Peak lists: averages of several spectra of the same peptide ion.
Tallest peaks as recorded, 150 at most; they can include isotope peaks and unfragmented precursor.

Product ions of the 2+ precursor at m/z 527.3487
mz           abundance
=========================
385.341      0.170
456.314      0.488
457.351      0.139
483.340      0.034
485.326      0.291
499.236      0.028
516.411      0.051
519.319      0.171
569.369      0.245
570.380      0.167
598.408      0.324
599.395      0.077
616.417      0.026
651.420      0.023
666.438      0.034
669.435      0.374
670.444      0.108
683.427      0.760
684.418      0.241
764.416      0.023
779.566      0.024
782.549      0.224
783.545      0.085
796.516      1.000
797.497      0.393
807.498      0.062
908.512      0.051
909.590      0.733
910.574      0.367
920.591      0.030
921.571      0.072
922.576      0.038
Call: (itraq4)-LINLALPR - very strong, 99%
Modified residues: an iTRAQ 4-plex tag on the N-terminus; Protein: Large ribosomal subunit protein uL5c (RPL5, O04603); Position in protein: 158-165; Taxon: Arabidopsis thaliana
Fragment assignments: 456.314 -> y(4), 569.369 -> y(5), 683.427 -> y(6), 796.516 -> y(7), 485.326 -> b(3), 598.408 -> b(4), 669.435 -> b(5), 782.549 -> b(6), 651.420 -> b(5)-H2O, 570.380 -> y(5) iso1, 670.444 -> b(5) iso1, 783.545 -> b(6) iso1

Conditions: Sample origin: Arabidopsis thaliana. Fragmented by CID.